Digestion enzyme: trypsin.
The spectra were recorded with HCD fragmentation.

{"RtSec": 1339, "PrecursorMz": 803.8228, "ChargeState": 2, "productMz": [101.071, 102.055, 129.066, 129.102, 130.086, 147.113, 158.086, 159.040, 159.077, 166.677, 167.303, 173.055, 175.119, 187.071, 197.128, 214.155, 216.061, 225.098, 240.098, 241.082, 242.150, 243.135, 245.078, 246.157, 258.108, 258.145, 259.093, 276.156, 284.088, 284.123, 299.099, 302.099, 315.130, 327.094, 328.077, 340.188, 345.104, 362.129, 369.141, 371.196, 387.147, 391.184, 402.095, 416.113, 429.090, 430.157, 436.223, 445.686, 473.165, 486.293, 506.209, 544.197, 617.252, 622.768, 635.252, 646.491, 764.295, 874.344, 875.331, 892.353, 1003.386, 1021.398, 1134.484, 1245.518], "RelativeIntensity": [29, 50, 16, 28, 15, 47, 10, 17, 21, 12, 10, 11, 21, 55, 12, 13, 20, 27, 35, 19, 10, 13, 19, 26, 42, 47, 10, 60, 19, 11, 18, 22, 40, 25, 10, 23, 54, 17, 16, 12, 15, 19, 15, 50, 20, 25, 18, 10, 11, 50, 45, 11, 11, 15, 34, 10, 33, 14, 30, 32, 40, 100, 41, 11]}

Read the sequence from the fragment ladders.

The neutral mass calculated from the precursor m/z 803.8228 and charge 2+ is 1605.631 Da.

Reading from the C-terminal end, the y series starts at water plus a proton (19.018):
y1 147.113: +128.095 = K
y2 276.156: +129.043 = E
y3 391.184: +115.028 = D
y4 506.209: +115.025 = D
y5 635.252: +129.043 = E
y6 764.295: +129.043 = E
y7 892.353: +128.058 = Q
y8 1021.398: +129.045 = E
y9 1134.484: +113.086 = L/I
Interval from the last y ion to the full peptide (MH+): 472.15 = residues left unassigned

b series, N-terminal end first, starting from the mass of a proton (1.007):
b1 159.040: +158.033 = D with the terminal +43.01
b2 216.061: +57.021 = G
b3 345.104: +129.043 = E
b4 473.165: +128.061 = Q

[+43.0058]-DGEQIEQEEDDEK, calculated mass 1605.628 Da, is the peptide that was matched. Note that the steps do not separate L from I.

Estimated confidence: 99%
Peak annotations: 147.113 = y(1), 276.156 = y(2), 391.184 = y(3), 506.209 = y(4), 635.252 = y(5), 764.295 = y(6), 892.353 = y(7), 1021.398 = y(8), 1134.484 = y(9), 159.040 = b(1), 216.061 = b(2), 345.104 = b(3), 473.165 = b(4), 129.102 = y(1)-H2O, 130.086 = y(1)-NH3, 258.145 = y(2)-H2O, 874.344 = y(7)-H2O, 875.331 = y(7)-NH3, 1003.386 = y(8)-H2O, 1245.518 = y(10)-NH3, 622.768 = y(10)-H2O^2, 327.094 = b(3)-H2O, 159.077 = GE-CO internal, 187.071 = GE internal, 214.155 = QI-CO internal, 240.098 = EQ-H2O internal, 241.082 = EE-H2O internal, 242.150 = QI internal, 243.135 = IE internal, 245.078 = ED internal, 258.108 = EQ internal, 259.093 = EE internal, 315.130 = GEQ internal, 371.196 = EQI internal, 101.071 = imm(Q), 102.055 = imm(E)